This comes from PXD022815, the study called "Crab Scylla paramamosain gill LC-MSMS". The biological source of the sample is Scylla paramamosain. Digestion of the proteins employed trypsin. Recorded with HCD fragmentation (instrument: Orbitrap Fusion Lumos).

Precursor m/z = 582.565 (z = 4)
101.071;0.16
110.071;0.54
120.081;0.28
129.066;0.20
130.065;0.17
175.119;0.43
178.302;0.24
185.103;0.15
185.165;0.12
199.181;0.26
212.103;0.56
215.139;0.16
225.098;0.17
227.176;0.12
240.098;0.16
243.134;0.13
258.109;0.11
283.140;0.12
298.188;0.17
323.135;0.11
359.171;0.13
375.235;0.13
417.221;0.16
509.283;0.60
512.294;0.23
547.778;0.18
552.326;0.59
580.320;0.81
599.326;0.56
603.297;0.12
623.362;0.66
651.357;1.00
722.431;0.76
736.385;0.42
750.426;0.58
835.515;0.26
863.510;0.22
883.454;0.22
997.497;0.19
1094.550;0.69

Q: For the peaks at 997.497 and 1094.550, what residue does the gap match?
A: Between the peaks lies a gap of 97.053, matching proline (P), for which the residue mass is 97.053.

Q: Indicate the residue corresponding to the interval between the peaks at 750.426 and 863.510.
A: A gap of 113.084 fits leucine or isoleucine (L/I), residue mass 113.084.

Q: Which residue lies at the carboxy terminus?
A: Arginine, written R.

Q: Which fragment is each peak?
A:
y1 175.12
y3 375.24
y4 512.29
y5 599.33
y6 736.39
y7 883.45
y8 997.50
y9 1094.55
y9(2+) 547.78
b1 185.10
b2 298.19
b4 509.28
b5 580.32
b6 651.36
b7 750.43
b8 863.51
y10-17(2+) 603.30
a5 552.33
a6 623.36
a7 722.43
a8 835.52
internal LL-28 199.18
internal PN 212.10
internal LE-28 215.14
internal HS 225.10
internal LL 227.18
internal EQ-18 240.10
internal LE 243.13
internal EQ 258.11
internal PNA 283.14
internal PNF 359.17
Q immonium 101.07
H immonium 110.07
F immonium 120.08

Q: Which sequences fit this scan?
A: [+27.9949]-RIPNAAVLLEQPNFHSHTVR, probability 90%

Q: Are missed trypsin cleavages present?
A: 1 (after R1).

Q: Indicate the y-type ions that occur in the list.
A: y1, y3, y4, y5, y6, y7, y8 and y9.

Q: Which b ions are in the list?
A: b1, b2, b4, b5, b6, b7 and b8.

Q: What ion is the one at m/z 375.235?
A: m/z 375.235 = y3; the last 3 residues (TVR), charge 1+.